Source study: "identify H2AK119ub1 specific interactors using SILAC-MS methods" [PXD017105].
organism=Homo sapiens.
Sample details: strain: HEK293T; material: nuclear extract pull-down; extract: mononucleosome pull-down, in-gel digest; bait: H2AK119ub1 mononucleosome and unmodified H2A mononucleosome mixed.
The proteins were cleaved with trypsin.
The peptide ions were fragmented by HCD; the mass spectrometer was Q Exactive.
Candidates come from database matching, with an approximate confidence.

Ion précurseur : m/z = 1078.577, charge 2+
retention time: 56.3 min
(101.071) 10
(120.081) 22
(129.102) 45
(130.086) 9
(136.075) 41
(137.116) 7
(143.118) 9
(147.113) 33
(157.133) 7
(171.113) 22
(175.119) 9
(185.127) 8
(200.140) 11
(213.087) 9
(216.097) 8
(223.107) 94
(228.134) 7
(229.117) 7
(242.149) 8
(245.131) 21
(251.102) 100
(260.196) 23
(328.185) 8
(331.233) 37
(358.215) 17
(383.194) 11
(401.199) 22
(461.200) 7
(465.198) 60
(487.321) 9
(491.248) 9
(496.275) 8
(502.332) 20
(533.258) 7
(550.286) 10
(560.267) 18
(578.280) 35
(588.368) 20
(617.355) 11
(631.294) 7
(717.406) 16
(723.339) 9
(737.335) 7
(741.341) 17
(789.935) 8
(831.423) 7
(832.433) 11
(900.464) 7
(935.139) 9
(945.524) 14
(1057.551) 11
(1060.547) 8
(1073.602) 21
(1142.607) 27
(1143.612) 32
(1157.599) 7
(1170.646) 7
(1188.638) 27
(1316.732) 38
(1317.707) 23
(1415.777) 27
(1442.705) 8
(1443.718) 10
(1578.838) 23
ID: SYVDLYVKDKLDETGVALK [high, 99%]
Molecular formula: C98H158N22O32
Calculated monoisotopic mass: 2155.1413 Da
Matched intensity: 70%
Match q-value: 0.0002
Source protein: DNA topoisomerase 2-beta (TOP2B, Q02880)
Position in protein: 290-308
Taxon: Homo sapiens
Precursor neutral mass: 2155.139 Da
Matched peaks:
mz,ion
129.102,y1-H2O
130.086,y1-NH3
136.075,imm(Y)
143.118,int VA-CO
147.113,y1
157.133,int AL-CO
171.113,int VA
185.127,int AL
223.107,a2
228.134,int GVA
229.117,int DL
251.102,b2
260.196,y2
328.185,int VDL
331.233,y3
465.198,b4
487.321,y5
491.248,int YVDL
533.258,b9-H2O(2+)
550.286,a5
560.267,b5-H2O
578.280,b5
588.368,y6
717.406,y7
723.339,b6-H2O
741.341,b6
789.935,y14(2+)
832.433,y8
945.524,y9
1073.602,y10
1170.646,y11-H2O
1188.638,y11
1316.732,y12
1415.777,y13
1578.838,y14